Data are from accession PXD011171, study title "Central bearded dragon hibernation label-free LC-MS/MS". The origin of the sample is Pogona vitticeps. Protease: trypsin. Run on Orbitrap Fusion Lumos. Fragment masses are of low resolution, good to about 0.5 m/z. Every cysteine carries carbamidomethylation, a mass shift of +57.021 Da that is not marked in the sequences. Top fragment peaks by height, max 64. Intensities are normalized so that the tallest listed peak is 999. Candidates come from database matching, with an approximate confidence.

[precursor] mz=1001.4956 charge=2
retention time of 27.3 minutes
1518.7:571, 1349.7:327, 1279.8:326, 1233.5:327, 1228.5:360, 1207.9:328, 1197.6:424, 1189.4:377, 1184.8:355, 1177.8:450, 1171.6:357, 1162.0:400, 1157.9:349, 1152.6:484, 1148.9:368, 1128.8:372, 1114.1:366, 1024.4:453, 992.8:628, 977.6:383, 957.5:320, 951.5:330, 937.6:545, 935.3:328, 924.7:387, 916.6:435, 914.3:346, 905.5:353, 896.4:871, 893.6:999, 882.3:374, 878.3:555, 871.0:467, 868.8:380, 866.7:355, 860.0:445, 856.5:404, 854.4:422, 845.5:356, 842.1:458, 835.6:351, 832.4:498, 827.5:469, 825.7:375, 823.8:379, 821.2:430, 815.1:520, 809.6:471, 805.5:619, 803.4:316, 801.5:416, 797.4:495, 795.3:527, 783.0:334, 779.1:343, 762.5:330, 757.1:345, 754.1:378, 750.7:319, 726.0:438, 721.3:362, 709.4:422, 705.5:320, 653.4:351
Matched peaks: y5 653.4, y9 1024.4, y10 +K 1152.6, y12^2 +HQ 709.4, y13 +T 1518.7, y14^2 +V 809.6, y16^2 +PA 893.6, b13 1349.7, b8-H2O 832.4, precursor-H2O^2 992.8
Matches:
#1 SEPAVTHQKAQGDQHVNR - very strong, 99%
Molecular formula: C82H132N30O29; Precursor error: -0.5 ppm; Share of listed intensity explained: 19%; Backbone bonds with an ion: 7 of 17; Protein: Sorbin and SH3 domain-containing protein 2 isoform X1 (SORBS2, A0ABM5GIG9); Residues: 771-788; Taxon: Pogona vitticeps; Neutral mass: 2000.977 Da; Order not fixed by the main ion series: S1-E2, P3-A4, H7-Q8, A10-D13, Q14-R18